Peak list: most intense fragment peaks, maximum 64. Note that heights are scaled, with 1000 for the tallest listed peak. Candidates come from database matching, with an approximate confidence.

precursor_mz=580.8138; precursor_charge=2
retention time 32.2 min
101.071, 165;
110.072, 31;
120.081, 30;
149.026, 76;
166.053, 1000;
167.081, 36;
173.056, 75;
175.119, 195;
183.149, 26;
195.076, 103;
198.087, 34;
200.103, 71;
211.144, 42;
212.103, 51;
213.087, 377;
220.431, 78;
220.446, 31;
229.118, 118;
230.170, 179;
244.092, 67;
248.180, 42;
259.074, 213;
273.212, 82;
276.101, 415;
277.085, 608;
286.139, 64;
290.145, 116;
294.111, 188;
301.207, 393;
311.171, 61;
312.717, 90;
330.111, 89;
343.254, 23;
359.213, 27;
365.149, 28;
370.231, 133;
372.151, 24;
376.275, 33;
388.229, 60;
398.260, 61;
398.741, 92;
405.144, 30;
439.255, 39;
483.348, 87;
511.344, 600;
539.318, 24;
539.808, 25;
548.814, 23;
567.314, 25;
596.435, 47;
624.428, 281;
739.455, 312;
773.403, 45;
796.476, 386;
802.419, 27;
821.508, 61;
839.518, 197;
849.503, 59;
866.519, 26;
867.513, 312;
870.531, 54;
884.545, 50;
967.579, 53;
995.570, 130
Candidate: (+229.16)-EWLDNVR
ID confidence: 70%
Close rivals: anything else 30%
Neutral mass: 1159.613 Da
Labelled peaks:
mz,ion
175.119,y1
230.170,intact tag
388.229,y3
773.403,b4
802.419,y6
359.213,b1

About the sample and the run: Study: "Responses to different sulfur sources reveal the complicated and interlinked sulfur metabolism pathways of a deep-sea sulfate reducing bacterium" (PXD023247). The sample comes from Oceanidesulfovibrio marinus. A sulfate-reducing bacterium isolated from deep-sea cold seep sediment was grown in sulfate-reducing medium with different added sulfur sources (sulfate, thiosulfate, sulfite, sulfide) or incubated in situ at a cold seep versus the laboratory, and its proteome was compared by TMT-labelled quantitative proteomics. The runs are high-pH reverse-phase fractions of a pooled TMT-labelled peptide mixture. Sample details: run type: fraction series; strain: CS1; material: cells. Protease for the digest: trypsin. Data were collected with HCD fragmentation on Q Exactive Plus.